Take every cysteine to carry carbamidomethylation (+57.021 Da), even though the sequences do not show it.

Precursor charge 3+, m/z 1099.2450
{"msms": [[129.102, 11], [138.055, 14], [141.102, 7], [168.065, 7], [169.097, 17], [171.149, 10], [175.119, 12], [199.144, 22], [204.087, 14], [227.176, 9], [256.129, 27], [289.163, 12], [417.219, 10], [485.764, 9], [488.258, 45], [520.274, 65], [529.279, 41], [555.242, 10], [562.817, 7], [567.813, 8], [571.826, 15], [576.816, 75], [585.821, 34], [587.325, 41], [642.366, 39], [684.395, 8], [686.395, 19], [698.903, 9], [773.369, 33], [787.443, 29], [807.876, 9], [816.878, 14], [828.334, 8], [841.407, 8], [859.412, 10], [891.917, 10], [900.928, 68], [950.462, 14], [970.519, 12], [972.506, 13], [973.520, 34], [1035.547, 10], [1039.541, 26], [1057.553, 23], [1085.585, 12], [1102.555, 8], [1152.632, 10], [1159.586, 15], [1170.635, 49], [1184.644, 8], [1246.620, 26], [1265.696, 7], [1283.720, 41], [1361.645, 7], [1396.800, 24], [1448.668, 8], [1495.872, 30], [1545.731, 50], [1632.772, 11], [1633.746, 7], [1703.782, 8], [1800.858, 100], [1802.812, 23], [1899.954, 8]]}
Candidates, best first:
* VVIKEDGTQSLIIVPASPSDSGEWTVVAQNR 99%
Theoretical neutral mass: 3294.7096 Da | Intensity explained: 86% | Bond coverage: 23 of 30 | Source protein: Titin (Ttn, A2ASS6) | Position in protein: 1511-1541 | Taxon: Mus musculus
Ion assignments: 1800.858 = y(17), 576.816 = b(11)-H2O²⁺, 900.928 = y(17)²⁺, 520.274 = b(10)-H2O²⁺, 1545.731 = y(14), 1170.635 = b(11), 488.258 = y(4), 1283.720 = b(12), 587.325 = y(5), 529.279 = b(10)²⁺, 642.366 = b(12)²⁺, 973.520 = y(8), 585.821 = b(11)²⁺, 773.369 = y(14)²⁺, 1495.872 = b(14), 787.443 = y(7), 256.129 = int PAS, 1039.541 = b(10)-H2O, 1246.620 = y(11), 1396.800 = b(13), 1057.553 = b(10), 199.144 = b(2), 686.395 = y(6), 169.097 = int PA, 1159.586 = y(10), 816.878 = y(15)²⁺, 950.462 = y(18)²⁺, 289.163 = y(2), 970.519 = b(9), 175.119 = y(1), 1632.772 = y(15), 1152.632 = b(11)-H2O, 417.219 = y(3), 555.242 = int PASPSD, 171.149 = a(2), 891.917 = y(17)-H2O²⁺, 227.176 = int LI, 807.876 = y(15)-H2O²⁺, 485.764 = b(9)²⁺, 698.903 = b(13)²⁺, 684.395 = b(6), 1102.555 = y(9), 1448.668 = y(13), 141.102 = int PA-CO, 1361.645 = y(12)

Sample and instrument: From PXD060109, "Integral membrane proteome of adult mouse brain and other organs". Organism of origin: Mus musculus. Recorded for this sample: genotype: wild type; material: skeletal muscle; extract: integral membrane fraction (carbonate-extracted); time: adult. Protease for the digest: trypsin.